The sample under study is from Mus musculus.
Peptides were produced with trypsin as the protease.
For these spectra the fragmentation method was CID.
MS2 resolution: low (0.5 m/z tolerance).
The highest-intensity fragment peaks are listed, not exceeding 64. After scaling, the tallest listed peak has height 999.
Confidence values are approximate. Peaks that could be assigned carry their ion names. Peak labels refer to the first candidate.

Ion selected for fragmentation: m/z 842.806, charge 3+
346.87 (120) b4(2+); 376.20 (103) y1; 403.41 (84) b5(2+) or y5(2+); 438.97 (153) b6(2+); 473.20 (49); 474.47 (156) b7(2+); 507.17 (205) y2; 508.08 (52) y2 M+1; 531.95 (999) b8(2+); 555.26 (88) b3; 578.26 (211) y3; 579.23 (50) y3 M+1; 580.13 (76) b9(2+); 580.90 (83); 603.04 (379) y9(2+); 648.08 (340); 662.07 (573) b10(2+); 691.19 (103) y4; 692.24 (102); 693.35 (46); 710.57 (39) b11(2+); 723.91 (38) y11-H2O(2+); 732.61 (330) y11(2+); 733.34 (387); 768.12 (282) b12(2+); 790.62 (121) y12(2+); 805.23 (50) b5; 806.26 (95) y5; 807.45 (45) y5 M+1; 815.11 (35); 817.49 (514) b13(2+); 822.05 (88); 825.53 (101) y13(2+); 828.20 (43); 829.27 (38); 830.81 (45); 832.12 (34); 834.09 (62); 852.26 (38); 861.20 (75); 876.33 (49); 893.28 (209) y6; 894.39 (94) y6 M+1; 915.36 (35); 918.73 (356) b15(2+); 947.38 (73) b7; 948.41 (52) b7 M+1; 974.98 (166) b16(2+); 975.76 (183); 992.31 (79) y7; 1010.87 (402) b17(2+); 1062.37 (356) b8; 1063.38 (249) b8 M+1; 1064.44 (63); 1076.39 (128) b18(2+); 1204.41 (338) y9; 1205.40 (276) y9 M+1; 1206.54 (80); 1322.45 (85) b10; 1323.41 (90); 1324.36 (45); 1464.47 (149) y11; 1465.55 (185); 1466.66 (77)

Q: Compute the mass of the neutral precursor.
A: 2525.396 Da. Working: subtract the proton mass 1.00728 from the m/z, then multiply by 3.

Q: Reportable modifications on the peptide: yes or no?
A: Yes, it carries a TMT 6/10/11-plex tag on the N-terminus and a TMT 6/10/11-plex tag on K19.

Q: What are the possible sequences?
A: {"(+229.16)-VLLHLAADPYPDVSDLAMK(+229.16)": "99%"}

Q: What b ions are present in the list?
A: b3, b4, b5, b6, b7, b8, b9, b10, b11, b12, b13, b15, b16, b17 and b18.

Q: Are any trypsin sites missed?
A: No site was missed.

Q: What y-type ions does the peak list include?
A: y1, y2, y3, y4, y5, y6, y7, y9, y11, y12 and y13.

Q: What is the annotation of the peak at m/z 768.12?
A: mz=768.12; ion=b12(2+); description=the first 12 residues (VLLHLAADPYPD), charge 2+